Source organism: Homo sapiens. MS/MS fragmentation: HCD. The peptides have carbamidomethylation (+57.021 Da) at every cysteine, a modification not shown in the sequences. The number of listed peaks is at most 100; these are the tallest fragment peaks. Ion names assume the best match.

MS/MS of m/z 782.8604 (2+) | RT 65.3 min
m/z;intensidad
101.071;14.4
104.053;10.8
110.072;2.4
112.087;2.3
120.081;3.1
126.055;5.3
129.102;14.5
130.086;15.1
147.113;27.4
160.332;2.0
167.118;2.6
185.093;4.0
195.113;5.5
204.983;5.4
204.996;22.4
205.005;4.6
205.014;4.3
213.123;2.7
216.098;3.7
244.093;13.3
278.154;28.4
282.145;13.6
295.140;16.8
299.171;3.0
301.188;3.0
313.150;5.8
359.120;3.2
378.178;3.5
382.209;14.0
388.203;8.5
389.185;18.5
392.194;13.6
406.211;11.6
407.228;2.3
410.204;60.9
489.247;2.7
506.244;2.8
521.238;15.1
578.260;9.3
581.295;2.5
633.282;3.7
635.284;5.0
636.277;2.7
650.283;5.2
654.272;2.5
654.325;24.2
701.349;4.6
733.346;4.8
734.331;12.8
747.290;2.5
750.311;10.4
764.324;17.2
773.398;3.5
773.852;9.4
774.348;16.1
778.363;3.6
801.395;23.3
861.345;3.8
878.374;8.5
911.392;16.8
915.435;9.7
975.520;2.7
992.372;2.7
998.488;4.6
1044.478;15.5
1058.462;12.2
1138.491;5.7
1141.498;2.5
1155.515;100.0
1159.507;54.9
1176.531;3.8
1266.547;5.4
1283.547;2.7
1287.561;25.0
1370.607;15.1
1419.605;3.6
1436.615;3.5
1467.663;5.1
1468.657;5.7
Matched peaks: {"147.11": "y1", "278.15": "y2", "406.21": "y3", "521.24": "y4", "650.28": "y5", "764.32": "y6", "911.39": "y7", "1058.46": "y8", "1155.52": "y9", "578.26": "y9++", "1370.61": "y11", "1467.66": "y12", "734.33": "y12++", "195.11": "b2", "282.15": "b3", "410.20": "b4", "654.33": "b6", "801.40": "b7", "915.44": "b8", "1044.48": "b9", "1159.51": "b10", "1287.56": "b11", "129.10": "y1-H2O", "130.09": "y1-NH3", "388.20": "y3-H2O", "389.19": "y3-NH3", "1138.49": "y9-NH3", "1266.55": "y10-NH3", "633.28": "y10-H2O++", "392.19": "b4-H2O", "489.25": "b5-H2O", "1141.50": "b10-H2O", "167.12": "a2", "382.21": "a4", "773.40": "a7", "773.85": "parent-H2O++", "774.35": "parent-NH3++", "185.09": "internal PS", "216.10": "internal SQ", "244.09": "internal NE", "295.14": "internal PSQ-H2O", "313.15": "internal PSQ", "359.12": "internal NED", "506.24": "internal PFFN", "635.28": "internal PFFNE", "750.31": "internal PFFNED", "101.07": "imm. Q", "104.05": "imm. M", "120.08": "imm. F", "1468.66": "y12 isotope"}
Sequences that fit:
  PPSQPFFNEDQMK (confident, 99%)
PTMs: none; Formula: C70H101N17O22S; Calculated mass: 1563.7028 Da; Intensity explained: 86%; Taxon: Homo sapiens; Neutral mass: 1563.706 Da; Order not shown by the fragments: none